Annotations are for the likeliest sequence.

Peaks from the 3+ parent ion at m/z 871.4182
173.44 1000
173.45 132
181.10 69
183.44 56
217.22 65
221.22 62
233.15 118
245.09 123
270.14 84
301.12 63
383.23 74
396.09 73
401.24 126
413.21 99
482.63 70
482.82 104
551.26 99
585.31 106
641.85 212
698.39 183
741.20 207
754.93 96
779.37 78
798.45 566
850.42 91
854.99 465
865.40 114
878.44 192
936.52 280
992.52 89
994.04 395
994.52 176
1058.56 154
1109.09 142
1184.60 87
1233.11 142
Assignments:
y3: 413.21
y9^2+: 585.31
y10^2+: 641.85
y11^2+: 698.39
y12^2+: 754.93
y13^2+: 798.45
y14^2+: 854.99
y15^2+: 936.52
y16^2+: 994.04
y17^2+: 1058.56
y18^2+: 1109.09
y19^2+: 1184.60
y20^2+: 1233.11
b2: 245.09
b3: 396.09
b6: 741.20
b2-CH4SO: 181.10
p-H2O^3+: 865.40
Putative peptide: M[Oxidation]PC[Trioxidation]TEDYLSLILNRLC[Carboxymethyl]VLHEK [0.80] or MP[Oxidation]C[Trioxidation]TEDYLSLILNRLC[Carboxymethyl]VLHEK [0.10]
Positional isomers that this scan does not fully resolve.

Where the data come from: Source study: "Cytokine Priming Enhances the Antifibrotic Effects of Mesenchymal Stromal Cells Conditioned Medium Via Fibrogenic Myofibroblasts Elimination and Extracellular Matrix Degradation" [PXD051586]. The origin of the sample is Homo sapiens. The study tests whether conditioned medium from human adipose-derived mesenchymal stromal cells promotes fibrosis resolution in vitro, and whether cytokine priming of the cells enhances this effect. The secreted proteome of resting and cytokine-primed stromal cell conditioned medium from four donors was profiled by label-free LC-MS/MS. Recorded for this sample: strain: adipose-derived mesenchymal stromal cells; material: conditioned medium; treatment: none (resting); extract: proteins retained on 3 kDa filter. Digestion protease: trypsin. Instrument = Orbitrap Fusion.